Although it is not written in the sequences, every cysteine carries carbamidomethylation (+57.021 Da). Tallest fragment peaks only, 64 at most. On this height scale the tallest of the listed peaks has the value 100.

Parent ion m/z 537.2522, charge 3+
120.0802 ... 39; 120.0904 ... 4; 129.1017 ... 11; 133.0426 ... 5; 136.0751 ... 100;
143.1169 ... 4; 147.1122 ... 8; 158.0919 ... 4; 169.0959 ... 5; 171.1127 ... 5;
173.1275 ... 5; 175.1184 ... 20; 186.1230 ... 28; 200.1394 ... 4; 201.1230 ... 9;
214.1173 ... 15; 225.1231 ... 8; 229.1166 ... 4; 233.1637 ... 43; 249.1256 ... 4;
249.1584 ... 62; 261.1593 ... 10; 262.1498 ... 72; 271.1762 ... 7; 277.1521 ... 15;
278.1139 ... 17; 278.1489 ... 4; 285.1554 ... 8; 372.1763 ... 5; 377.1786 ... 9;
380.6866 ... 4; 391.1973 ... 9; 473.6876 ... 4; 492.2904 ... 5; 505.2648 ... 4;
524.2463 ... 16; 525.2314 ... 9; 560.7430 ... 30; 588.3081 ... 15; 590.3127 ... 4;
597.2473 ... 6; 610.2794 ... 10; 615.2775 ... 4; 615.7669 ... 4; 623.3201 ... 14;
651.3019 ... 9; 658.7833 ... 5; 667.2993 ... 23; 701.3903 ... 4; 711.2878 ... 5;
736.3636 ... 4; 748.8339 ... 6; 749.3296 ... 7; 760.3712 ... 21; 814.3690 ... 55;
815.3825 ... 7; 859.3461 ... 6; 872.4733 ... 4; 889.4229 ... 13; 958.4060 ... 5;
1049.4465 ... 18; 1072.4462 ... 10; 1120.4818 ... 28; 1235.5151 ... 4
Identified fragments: [(120.0802, "imm. F"), (133.0426, "imm. C(cam)"), (136.0751, "imm. Y"), (143.1169, "int(VA-CO)"), (158.0919, "y1-NH3"), (171.1127, "int(VA)"), (175.1184, "y1"), (186.1230, "int(NV-CO)"), (214.1173, "int(NV)"), (249.1584, "a2"), (262.1498, "y2"), (277.1521, "b2"), (278.1139, "int(YN)"), (285.1554, "int(NVA)"), (372.1763, "y6-NH3++"), (377.1786, "y3"), (380.6866, "y6++"), (391.1973, "b3"), (524.2463, "y4"), (525.2314, "y8++"), (560.7430, "y9++"), (610.2794, "y10++"), (623.3201, "y5"), (658.7833, "y11-NH3++"), (667.2993, "y11++"), (748.8339, "y12++"), (749.3296, "y12++ iso1"), (760.3712, "y6"), (889.4229, "y7"), (1049.4465, "y8"), (1120.4818, "y9")]
Rank 1: LYNVACEHVFDSR, very high
Modifications: only the fixed ones; Molecular formula: C70H104N20O22S; Calculated mass: 1608.7355 Da; Error: -0.4 ppm; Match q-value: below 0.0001; Order taken from the database: none

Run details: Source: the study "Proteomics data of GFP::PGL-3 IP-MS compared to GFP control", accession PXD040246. This sample is of Caenorhabditis elegans origin. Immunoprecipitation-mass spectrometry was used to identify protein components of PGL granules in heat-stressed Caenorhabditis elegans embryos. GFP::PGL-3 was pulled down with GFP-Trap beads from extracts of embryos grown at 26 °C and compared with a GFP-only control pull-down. The digest was prepared with trypsin. Fragmentation was carried out by HCD, with Orbitrap Exploris 480 as the instrument.